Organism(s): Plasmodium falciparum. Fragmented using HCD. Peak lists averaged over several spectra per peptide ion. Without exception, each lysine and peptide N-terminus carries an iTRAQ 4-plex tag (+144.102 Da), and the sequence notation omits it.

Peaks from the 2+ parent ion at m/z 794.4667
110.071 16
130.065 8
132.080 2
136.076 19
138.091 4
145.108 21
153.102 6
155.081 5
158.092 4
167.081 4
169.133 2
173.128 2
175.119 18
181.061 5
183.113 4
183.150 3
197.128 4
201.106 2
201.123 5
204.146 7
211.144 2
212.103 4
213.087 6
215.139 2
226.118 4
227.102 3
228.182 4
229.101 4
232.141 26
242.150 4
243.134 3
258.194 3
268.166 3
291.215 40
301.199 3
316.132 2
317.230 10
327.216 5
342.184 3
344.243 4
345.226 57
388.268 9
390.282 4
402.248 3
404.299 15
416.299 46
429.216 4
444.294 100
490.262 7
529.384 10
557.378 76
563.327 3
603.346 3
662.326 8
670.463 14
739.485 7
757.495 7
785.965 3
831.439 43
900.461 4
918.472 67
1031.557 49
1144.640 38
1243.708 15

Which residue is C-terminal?
R = arginine.

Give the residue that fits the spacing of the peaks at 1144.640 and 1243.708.
The gap is 99.068, which matches valine (V), residue mass 99.068.

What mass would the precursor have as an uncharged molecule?
Computed: 1586.919 Da. Method: (m/z − 1.00728) × 2.

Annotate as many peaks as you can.
y1 +R at 175.119, y4 +SVE at 490.262, y5 +I at 603.346, y7 +PM at 831.439, y8 +S at 918.472, y9 +I at 1031.557, y10 +L at 1144.640, y11 +V at 1243.708, b1 +S at 232.141, b2 +L at 345.226, b3 +V at 444.294, b4 +L at 557.378, b5 +I at 670.463, b6 +S at 757.495, y1-NH3 at 158.092, y8-H2O at 900.461, b2-H2O at 327.216, b6-H2O at 739.485, a1 at 204.146, a2 at 317.230, a3 at 416.299, a4 at 529.384, int. IS-CO at 173.128, int. IS-H2O at 183.113, int. PM-CO at 201.106, int. IS at 201.123, int. PM at 229.101, int. SPM at 316.132, int. PMI at 342.184, int. ISPM at 429.216, cleaved tag at 145.108

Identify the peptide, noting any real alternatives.
SLVLISPMISVER (very high, 99%)

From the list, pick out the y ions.
y1, y4, y5, y7, y8, y9, y10 and y11.

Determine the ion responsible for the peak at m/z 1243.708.
The peak at m/z 1243.708 comes from y11, that is, the last 11 residues (VLISPMISVER), charge 1+.

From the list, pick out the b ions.
b1, b2, b3, b4, b5 and b6.